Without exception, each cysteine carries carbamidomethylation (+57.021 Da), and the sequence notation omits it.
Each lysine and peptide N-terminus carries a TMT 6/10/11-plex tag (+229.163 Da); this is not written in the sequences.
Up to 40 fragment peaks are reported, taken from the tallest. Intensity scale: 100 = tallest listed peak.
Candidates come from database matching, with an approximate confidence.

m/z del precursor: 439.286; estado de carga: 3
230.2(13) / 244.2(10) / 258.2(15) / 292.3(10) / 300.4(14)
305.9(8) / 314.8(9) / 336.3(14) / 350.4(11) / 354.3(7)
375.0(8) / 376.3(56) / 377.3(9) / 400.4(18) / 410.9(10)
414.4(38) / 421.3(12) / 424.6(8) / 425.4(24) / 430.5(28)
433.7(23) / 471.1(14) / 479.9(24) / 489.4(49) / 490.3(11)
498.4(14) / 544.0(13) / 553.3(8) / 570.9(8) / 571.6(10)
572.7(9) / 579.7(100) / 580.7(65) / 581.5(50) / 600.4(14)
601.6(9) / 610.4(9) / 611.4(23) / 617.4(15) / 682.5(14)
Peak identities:
- y1, 376.3
- y2, 489.4
- b5 2+, 414.4
- b3-NH3, 611.4
- p-H2O 3+, 433.7
- b2 2+, 258.2
- y3, 617.4
- a3 or y3-NH3, 600.4
- b6 2+, 471.1
- y2 M+1, 490.3
- b4 2+, 350.4
- y1 M+1, 377.3
- b3 2+, 314.8
- b3-H2O, 610.4
- b3-H2O 2+, 305.9
Call: REIAQLK - 80% / RELAQLK - 20%
Measured neutral mass: 1314.836 Da

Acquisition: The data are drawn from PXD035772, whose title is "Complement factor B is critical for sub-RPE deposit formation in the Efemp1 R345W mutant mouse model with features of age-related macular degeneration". The biological material was derived from Mus musculus. The peptides come from proteins digested with trypsin. The peptide ions were fragmented by CID; the mass spectrometer was Orbitrap Fusion Lumos. Fragment tolerance: 0.5 m/z.